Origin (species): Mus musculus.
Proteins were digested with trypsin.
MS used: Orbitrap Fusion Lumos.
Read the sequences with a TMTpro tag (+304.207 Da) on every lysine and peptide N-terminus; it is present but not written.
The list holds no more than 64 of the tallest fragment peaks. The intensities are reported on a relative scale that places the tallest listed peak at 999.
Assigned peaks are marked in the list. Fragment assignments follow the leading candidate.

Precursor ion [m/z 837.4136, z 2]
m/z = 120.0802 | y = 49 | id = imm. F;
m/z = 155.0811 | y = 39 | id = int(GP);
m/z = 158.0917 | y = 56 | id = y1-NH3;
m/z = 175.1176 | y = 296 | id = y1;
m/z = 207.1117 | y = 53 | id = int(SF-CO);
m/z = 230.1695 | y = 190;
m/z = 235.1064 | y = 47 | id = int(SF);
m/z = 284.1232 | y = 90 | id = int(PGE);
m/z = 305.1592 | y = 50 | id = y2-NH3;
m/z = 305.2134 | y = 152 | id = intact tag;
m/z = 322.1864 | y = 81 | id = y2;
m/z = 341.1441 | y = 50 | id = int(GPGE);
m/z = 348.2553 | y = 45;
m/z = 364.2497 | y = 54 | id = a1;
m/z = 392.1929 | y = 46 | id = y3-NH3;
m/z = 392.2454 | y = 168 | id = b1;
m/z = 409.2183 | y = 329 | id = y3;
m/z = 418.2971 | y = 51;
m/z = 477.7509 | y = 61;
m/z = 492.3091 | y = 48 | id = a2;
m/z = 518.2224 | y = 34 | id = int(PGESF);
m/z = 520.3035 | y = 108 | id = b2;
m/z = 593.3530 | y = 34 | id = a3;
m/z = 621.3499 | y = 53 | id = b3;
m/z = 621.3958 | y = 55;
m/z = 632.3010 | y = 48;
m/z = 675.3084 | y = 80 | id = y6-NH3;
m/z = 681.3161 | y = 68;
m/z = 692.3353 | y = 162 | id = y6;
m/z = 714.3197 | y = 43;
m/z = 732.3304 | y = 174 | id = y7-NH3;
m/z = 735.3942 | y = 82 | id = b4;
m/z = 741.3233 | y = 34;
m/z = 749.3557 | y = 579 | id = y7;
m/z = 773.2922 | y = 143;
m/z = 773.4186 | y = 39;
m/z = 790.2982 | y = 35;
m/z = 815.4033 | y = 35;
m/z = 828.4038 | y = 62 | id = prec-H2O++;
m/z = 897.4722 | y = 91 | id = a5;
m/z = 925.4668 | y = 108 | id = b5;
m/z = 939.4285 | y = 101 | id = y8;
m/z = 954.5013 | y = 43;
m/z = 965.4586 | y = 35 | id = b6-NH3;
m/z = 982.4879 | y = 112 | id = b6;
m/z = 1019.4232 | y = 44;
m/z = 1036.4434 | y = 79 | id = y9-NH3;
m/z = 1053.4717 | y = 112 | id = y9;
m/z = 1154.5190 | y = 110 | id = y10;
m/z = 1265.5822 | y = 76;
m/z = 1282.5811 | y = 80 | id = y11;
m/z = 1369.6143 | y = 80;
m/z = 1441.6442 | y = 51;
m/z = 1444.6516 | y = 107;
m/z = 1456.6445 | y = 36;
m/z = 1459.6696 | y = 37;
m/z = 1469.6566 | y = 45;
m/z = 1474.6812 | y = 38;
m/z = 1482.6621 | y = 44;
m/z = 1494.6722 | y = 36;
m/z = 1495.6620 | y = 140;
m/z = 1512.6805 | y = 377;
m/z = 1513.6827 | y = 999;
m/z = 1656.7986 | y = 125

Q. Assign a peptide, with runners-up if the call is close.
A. SQTNW[+3.9949]GPGESFR, probability 90%

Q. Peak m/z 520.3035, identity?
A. The ion at m/z 520.3035 is b2, corresponding to the first 2 residues (SQ), charge 1+.